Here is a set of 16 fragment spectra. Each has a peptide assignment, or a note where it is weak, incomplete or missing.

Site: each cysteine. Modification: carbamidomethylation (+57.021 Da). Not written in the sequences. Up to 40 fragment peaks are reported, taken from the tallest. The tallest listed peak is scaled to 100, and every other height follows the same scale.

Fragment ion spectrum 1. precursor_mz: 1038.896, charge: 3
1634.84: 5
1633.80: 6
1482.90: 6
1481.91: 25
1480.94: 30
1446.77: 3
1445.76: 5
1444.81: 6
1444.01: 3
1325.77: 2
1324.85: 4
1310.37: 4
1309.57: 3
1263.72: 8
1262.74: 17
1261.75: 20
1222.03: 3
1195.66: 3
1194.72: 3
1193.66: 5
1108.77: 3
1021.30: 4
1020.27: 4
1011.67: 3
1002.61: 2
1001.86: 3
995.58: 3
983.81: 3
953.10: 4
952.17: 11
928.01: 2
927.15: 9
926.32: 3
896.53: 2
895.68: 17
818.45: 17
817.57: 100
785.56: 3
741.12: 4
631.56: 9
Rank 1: VVVSTDLLALTVLRPPGEFGADM[+15.9949]VVGSAQR via the M+1 peak 60%
Labelled peaks:
817.57: y16++
1480.94: b14
1481.91: b14 isotope
895.68: y17++
952.17: y18++
1633.80: y16
1193.66: b12-H2O
1634.84: y16 isotope
741.12: b14++
1324.85: b13
1108.77: y21++
1011.67: b10
1001.86: y19++
995.58: b19-H2O++
1194.72: b12-H2O isotope
1325.77: b13 isotope

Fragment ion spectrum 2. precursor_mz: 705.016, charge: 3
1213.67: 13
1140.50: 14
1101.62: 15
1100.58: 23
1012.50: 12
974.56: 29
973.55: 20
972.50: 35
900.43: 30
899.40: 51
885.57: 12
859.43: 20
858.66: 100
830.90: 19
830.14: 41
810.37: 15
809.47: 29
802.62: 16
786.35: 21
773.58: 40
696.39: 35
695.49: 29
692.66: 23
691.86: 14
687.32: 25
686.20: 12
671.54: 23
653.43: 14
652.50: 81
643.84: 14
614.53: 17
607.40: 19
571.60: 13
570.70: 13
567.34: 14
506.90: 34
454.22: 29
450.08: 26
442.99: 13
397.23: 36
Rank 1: HSDVM[+15.9949]EAIIQYLELGSYK via the M+1 peak 99%
Chemical formula: C94H146N22O31S; Bond coverage: 9 of 17; Protein match: phosphoenolpyruvate carboxylase (KP509_20G053500, A0A8T2SG43)
Labelled peaks:
858.66: b15++
652.50: b11++
899.40: b8
830.14: b14++
773.58: b13++
397.23: y3
696.39: y6
972.50: y8
506.90: b9++
900.43: b8 isotope
809.47: y7
454.22: y4
974.56: b17-H2O++
687.32: a6
1100.58: y9
786.35: b7
973.55: y8 isotope
607.40: y10++
810.37: y7 isotope
1101.62: y9 isotope
1140.50: b10
567.34: y5
1213.67: y10
570.70: b10++
1012.50: b9

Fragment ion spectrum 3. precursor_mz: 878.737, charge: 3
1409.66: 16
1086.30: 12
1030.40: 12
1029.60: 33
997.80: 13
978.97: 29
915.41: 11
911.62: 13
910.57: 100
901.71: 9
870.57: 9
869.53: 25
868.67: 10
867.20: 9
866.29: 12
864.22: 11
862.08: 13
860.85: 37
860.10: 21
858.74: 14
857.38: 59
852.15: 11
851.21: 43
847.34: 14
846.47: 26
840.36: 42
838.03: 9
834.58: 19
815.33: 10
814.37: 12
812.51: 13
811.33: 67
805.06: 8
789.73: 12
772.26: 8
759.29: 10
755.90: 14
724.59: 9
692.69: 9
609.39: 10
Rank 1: DSPYLTHPVFNM[+15.9949]YHTEHEMLR via the M+1 peak 80%; alternatively DSPYLTHPVFNMYHTEHEM[+15.9949]LR via the M+1 peak 10%
Protein match: Glycine cleavage system P protein (KP509_33G048300, A0A8T2QQG9)
Labelled peaks under the best match:
910.57: y14++ or b15++
811.33: y19+++
840.36: y20+++
1029.60: y16++
978.97: y15++
860.10: b14++
814.37: y6 or b7
1086.30: y17++
915.41: y7
724.59: y17+++

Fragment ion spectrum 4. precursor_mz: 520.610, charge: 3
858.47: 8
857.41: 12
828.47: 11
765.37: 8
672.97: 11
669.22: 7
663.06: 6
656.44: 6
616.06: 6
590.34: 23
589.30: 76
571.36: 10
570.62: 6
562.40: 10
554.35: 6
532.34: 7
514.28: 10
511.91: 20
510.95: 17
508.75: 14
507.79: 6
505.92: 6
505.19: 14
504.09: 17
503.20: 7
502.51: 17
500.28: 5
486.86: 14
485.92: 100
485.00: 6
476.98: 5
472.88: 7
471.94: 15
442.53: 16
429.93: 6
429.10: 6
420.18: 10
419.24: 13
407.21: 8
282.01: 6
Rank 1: RVDTALSNIGLDER via the M+1 peak 98%
Chemical formula: C64H111N21O24; Bond coverage: 6 of 13; Protein match: phosphoenolpyruvate carboxylase (KP509_13G014900, A0A8T2TFL7)
Labelled peaks:
485.92: b9++
589.30: y5
590.34: y5 isotope
508.75: y9++
419.24: y3
857.41: b8
858.47: b8 isotope
532.34: y4
656.44: b6

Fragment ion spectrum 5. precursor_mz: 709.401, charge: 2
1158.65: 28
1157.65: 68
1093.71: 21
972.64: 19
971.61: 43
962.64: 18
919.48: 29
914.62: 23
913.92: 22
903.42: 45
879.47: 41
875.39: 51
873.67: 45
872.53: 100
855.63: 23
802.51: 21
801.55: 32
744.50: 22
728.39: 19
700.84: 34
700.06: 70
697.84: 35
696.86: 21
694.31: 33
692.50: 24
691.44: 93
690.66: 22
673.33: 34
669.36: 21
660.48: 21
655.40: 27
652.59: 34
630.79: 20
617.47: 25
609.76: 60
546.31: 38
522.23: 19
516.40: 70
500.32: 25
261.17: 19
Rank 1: LFN[+0.9840]AVAAEDLIIK 95%
Chemical formula: C66H108N14O20; Bond coverage: 5 of 12; Protein match: Thiamine thiazole synthase, chloroplastic (THI1, A0A8T2R0D7)
Labelled peaks:
872.53: y8
1157.65: y11
873.67: y8 isotope
971.61: y9
546.31: b5
801.55: y7
1158.65: b11
617.47: b6
261.17: b2
972.64: y9 isotope

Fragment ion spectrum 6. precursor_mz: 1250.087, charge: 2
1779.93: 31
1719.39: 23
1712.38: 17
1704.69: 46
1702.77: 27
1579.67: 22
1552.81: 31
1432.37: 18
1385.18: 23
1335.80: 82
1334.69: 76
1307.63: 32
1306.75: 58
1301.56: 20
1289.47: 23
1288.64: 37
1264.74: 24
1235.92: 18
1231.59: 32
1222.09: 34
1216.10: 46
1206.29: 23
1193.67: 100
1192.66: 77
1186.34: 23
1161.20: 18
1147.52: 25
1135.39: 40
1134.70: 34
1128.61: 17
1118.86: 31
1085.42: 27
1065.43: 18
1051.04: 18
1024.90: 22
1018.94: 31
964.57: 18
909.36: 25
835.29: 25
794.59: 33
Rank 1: FDAEKEDETVAAPADDGIVNTYK via the M+1 peak 98%
Chemical formula: C108H164N26O42; Bond coverage: 9 of 22; Protein match: Calnexin (KP509_17G045700, A0A8T2SXH7)
Labelled peaks:
1192.66: y11
1334.69: y13
1306.75: b12
1704.69: b16
1288.64: b12-H2O
794.59: y7
1307.63: b12 isotope
1018.94: y19++
1118.86: y21++
909.36: y8
835.29: b7
1147.52: b10-NH3
1289.47: b12-H2O isotope
964.57: b8
1065.43: b9

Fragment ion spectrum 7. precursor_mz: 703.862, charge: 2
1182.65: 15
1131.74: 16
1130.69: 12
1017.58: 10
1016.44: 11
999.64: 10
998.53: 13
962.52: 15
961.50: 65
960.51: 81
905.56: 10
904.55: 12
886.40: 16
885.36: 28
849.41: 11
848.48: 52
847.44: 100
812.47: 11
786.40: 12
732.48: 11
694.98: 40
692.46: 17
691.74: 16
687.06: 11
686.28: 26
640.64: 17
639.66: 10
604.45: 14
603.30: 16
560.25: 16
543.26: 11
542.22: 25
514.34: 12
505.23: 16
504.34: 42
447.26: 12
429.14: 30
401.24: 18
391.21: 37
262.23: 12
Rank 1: EFGLIDEVIESR 99%
Chemical formula: C62H99N15O22; Bond coverage: 8 of 11; Protein match: ATP-dependent Clp protease proteolytic subunit (KP509_03G081600, A0A8T2V1E7)
Labelled peaks:
847.44: y7
960.51: y8
848.48: y7 isotope
504.34: y4
694.98: prec-H2O++
391.21: y3
429.14: b4-H2O
885.36: b8-H2O
542.22: b5-H2O
603.30: y5
505.23: y4 isotope
560.25: b5
886.40: b8-H2O isotope
998.53: b9-H2O
786.40: b7-H2O
447.26: b4
1130.69: y10
262.23: y2
1016.44: b9
543.26: b5-H2O isotope
732.48: y6
999.64: b9-H2O isotope

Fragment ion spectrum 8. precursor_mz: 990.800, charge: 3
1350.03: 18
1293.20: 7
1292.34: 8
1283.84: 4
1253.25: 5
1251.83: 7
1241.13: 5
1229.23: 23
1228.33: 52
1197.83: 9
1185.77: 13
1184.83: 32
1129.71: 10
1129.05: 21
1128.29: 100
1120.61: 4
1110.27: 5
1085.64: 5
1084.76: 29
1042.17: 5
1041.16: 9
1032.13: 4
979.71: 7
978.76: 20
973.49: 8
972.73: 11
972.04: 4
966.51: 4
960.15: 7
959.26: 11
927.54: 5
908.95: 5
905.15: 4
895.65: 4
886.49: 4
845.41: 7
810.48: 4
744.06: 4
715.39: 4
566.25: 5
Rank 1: EAADQSLSSYQTAMSTATTDLSSTHPIR via the M+1 peak 90%
Chemical formula: C122H197N35O49S; Bond coverage: 11 of 27; Protein match: 14-3-3 domain-containing protein (KP509_15G075500, A0A8T2T4V9)
Labelled peaks:
1128.29: y21++
1228.33: y23++
1184.83: y22++
1084.76: y20++
1350.03: y25++
959.26: y18++
972.73: b19++
1041.16: y19++
1292.34: y24++
1032.13: y19-H2O++
715.39: b7
895.65: y17++
886.49: y17-H2O++
744.06: y14++

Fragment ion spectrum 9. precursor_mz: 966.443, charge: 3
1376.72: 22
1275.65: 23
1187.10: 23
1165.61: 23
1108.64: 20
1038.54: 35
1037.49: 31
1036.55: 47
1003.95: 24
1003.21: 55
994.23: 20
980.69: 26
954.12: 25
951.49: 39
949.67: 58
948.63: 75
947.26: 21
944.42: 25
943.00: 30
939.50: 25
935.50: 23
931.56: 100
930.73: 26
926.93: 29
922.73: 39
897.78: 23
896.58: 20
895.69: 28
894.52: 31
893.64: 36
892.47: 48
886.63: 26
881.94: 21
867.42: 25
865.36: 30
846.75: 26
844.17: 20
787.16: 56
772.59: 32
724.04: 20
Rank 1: M[+15.9949]VALFDHEEVGSDSAQGAGSPAMFDALK via the M+1 peak 60%
Labelled peaks:
1003.21: b20++
892.47: y8
1036.55: y10
1037.49: y10 isotope
1275.65: y13-NH3
724.04: b13++

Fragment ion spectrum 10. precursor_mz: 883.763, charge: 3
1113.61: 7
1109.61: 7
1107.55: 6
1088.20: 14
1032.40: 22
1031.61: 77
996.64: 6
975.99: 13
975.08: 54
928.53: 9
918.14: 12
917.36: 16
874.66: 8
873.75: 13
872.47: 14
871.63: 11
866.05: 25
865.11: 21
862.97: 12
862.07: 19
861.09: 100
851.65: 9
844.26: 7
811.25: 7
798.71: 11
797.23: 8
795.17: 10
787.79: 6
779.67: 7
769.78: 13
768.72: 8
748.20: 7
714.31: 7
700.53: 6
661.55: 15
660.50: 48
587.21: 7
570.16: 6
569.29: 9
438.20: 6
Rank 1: EENTLLDIPGGEHPGADLQEVSAEK via the M+1 peak 90%
Chemical formula: C112H178N30O44; Bond coverage: 6 of 24; Protein match: Uncharacterized protein (KP509_34G055000, A0A8T2QK62)
Labelled peaks:
861.09: y17++
1031.61: y20++
975.08: y19++
917.36: y18++
1088.20: y21++
873.75: b17++
928.53: b8
569.29: b5-H2O
587.21: b5
700.53: b6

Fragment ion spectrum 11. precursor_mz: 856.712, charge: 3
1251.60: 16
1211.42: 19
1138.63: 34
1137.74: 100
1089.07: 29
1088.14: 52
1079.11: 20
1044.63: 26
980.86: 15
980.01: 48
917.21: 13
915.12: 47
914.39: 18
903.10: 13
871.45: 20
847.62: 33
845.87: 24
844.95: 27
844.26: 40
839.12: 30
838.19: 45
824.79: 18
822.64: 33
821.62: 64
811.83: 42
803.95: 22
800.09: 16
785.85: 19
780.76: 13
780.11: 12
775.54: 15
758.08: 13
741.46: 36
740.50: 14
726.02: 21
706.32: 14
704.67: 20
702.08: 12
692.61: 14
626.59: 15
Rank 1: GGDYSEMSVAYRPSHADATYDFK via the M+1 peak 90%
Chemical formula: C112H159N29O39S; Bond coverage: 10 of 22; Protein match: Chorismate synthase (KP509_04G005500, A0A8T2UXA4)
Labelled peaks:
1137.74: b21++
821.62: y14++
1088.14: y19++
980.01: y17++
1044.63: y18++
704.67: y12++
1211.42: b22++
785.85: y13++
914.39: y16++
1251.60: y11

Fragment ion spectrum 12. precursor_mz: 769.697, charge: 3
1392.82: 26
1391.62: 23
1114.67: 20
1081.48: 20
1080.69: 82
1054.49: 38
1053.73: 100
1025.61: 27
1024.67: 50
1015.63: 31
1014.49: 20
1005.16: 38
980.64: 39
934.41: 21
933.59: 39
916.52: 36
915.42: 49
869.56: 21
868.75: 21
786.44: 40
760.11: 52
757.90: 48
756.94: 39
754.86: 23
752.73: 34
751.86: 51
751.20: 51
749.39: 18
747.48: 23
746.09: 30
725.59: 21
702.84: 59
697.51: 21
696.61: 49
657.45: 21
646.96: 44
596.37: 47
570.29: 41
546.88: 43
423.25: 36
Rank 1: AEPPPEAEAEEAAVEESFYIK via the M+1 peak 90%
Chemical formula: C103H152N22O38; Bond coverage: 9 of 20; Protein match: Uncharacterized protein (KP509_37G040600, A0A8T2Q7U5)
Labelled peaks:
1053.73: y19++
1080.69: b20++
751.86: b15-H2O++
696.61: b14++
915.42: y7
646.96: b13++
570.29: y4
786.44: y6
933.59: b18-H2O++
1005.16: y18++
916.52: y7 isotope
423.25: y3
1391.62: b14
868.75: b17++
657.45: y5
1014.49: y8

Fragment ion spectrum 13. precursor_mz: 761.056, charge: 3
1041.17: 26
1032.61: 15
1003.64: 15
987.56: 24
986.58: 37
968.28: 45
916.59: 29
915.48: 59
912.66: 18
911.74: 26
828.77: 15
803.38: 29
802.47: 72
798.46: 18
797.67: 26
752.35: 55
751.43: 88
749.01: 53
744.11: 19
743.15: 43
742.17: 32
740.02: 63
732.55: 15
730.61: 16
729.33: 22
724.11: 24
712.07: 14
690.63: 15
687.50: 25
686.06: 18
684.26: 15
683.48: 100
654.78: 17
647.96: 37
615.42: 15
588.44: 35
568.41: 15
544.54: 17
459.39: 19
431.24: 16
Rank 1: IMVHQPMGGASGQAIDVEIQAK via the M+1 peak 90%
Chemical formula: C97H162N28O31S2; Bond coverage: 7 of 21; Protein match: ATP-dependent Clp protease proteolytic subunit (KP509_32G040700, A0A8T2QSP6)
Labelled peaks:
683.48: b14++
802.47: y7
740.02: b15++
915.48: y8
968.28: b19++
986.58: y9
647.96: b13++
588.44: y5
803.38: y7 isotope
916.59: y8 isotope
797.67: b16++
911.74: b18++
687.50: y6
987.56: y9 isotope
459.39: y4

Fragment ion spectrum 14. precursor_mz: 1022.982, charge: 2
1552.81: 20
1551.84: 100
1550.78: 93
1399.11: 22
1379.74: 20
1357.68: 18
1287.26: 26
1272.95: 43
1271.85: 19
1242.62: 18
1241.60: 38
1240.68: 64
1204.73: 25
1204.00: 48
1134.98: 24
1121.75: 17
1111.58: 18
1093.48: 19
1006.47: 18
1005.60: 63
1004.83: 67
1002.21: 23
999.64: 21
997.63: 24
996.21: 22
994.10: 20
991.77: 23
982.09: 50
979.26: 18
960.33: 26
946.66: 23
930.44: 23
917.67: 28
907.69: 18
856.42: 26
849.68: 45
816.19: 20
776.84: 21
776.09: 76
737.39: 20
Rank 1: GTTSFPNVFM[+15.9949]SGDWIVNR via the M+1 peak 70%
Labelled peaks:
1551.84: y13 isotope
1550.78: y13
776.09: y13++
1240.68: y10
849.68: y14++
1241.60: y10 isotope
946.66: y8
994.10: y17++
1093.48: y9
1357.68: b13

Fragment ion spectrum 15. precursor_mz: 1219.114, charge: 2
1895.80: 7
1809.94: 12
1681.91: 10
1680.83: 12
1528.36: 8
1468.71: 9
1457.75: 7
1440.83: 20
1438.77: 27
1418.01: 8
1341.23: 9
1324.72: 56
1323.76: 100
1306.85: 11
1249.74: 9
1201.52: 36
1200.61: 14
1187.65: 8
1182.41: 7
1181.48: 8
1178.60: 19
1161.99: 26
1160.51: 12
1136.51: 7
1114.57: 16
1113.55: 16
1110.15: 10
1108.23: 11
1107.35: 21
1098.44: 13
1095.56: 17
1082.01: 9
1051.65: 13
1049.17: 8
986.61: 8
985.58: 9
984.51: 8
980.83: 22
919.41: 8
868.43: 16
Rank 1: QLNASLEEIDPEITDIIEHEK via the M+1 peak 90%
Chemical formula: C105H170N26O40; Bond coverage: 6 of 20; Protein match: Serine hydroxymethyltransferase (KP509_28G027700, A0A8T2RCT2)
Labelled peaks:
1323.76: y11
1324.72: y11 isotope
1438.77: y12
1095.56: b10-H2O
1113.55: b10
868.43: b8-NH3
1098.44: y19++
1809.94: y15
1680.83: y14
1681.91: y14 isotope
984.51: y8

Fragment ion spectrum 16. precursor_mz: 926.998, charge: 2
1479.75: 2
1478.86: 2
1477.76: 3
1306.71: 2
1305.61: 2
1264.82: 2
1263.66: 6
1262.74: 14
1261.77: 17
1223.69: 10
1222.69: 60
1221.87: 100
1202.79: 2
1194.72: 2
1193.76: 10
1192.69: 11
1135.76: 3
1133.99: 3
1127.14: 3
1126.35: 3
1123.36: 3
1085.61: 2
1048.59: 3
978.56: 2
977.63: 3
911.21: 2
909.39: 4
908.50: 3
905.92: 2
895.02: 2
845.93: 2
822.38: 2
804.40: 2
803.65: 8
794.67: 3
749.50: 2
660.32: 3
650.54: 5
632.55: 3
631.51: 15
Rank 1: FVQGDIGSADLVNYLLK via the M+1 peak 90%
Chemical formula: C85H134N20O26; Bond coverage: 9 of 16; Protein match: UDP-glucose 4,6-dehydratase (KP509_24G062900, A0A8T2RV63)
Labelled peaks:
1192.69: y11
1193.76: y11 isotope
803.65: y15++
650.54: y5
1477.76: y14
977.63: y8
660.32: b6
1135.76: y10
1048.59: y9
1478.86: y14 isotope
978.56: y8 isotope
749.50: y6
1479.75: b14
1085.61: b11-H2O
804.40: b8

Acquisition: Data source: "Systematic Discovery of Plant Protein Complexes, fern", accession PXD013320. Species of origin: Ceratopteris richardii. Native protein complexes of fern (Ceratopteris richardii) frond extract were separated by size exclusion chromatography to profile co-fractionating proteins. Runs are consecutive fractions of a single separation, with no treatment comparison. Proteolytic enzyme: trypsin. Recorded on Orbitrap Fusion. Fragment m/z values are accurate only to about 0.5.